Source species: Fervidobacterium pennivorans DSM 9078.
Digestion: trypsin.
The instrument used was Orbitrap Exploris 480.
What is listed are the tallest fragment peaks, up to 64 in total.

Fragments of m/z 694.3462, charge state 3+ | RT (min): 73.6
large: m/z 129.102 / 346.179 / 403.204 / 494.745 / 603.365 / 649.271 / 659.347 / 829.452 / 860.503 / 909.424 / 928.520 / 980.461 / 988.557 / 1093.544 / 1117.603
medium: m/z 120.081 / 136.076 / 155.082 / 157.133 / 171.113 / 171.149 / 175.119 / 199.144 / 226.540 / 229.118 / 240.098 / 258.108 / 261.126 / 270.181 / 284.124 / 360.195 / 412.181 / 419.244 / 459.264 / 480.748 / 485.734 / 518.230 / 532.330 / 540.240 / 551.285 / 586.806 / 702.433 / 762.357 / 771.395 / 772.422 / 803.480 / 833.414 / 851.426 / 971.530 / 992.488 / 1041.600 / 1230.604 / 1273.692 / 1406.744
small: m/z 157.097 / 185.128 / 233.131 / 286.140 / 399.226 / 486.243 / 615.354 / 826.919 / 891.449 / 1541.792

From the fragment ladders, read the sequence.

The neutral mass of the precursor (m/z 694.3462, 3+) is 2080.017 Da.

y ladder (C-terminus first), start = water + proton (19.018):
y1 175.119: +156.101 = R
y3 346.179: +171.060 = possibly G + N
y4 403.204: +57.025 = G
y5 518.230: +115.026 = D
y6 649.271: +131.041 = M
y7 762.357: +113.086 = L/I
y8 909.424: +147.067 = F
y9 980.461: +71.037 = A
y10 1093.544: +113.083 = L/I
y11 1230.604: +137.060 = H
y ion 1541.792: +311.188 = residues not identified by this step
End of the y ladder to MH+: 539.23 = residues not identified by this step

With a proton (1.007) as the starting point, the b ladder from the N-terminus reads:
b2 155.082: +154.075 = possibly G + P
b3 284.124: +129.042 = E
b4 412.181: +128.057 = Q
b5 540.240: +128.059 = Q
b ion 851.426: +311.186 = residues not identified by this step

What the steps support is [154.075 Da]EQQ[311.186 Da]HLAFLMDG[171.060 Da]R; they leave the rest open. Any L could be I.

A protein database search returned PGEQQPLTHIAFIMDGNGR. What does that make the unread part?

154.075 = PG (calculated 154.074)
311.186 = PLT (calculated 311.185)
171.060 = NG (calculated 171.064)
Whole peptide: calculated 2080.016 Da, measured 2080.017.

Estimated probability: 99%
Interpreted peaks: 980.46 (y9) | 909.42 (y8) | 346.18 (y3) | 403.20 (y4) | 494.75 (b9++) | 649.27 (y6) | 1093.54 (y10) | 762.36 (y7) | 120.08 (immonium F) | 175.12 (y1) | 851.43 (b8) | 586.81 (b11++) | 540.24 (b5) | 155.08 (b2) | 157.13 (IA-CO internal) | 551.29 (b10++) | 833.41 (b8-H2O) | 284.12 (b3) | 771.40 (y14++) | 518.23 (y5) | 412.18 (b4) | 992.49 (y18++) | 258.11 (EQ internal) | 240.10 (EQ-H2O internal) | 1230.60 (y11) | 826.92 (y15-NH3++) | 185.13 (IA internal) | 1541.79 (y14)
Likely also present: IGVEQGTVAIMLR, charge 2, m/z 693.89; its peaks: 171.11 (b2) | 270.18 (b3) | 399.23 (b4) | 419.24 (y3) | 532.33 (y4) | 603.37 (y5) | 702.43 (y6) | 803.48 (y7) | 860.50 (y8) | 988.56 (y9) | 1117.60 (y10) | 1273.69 (y12)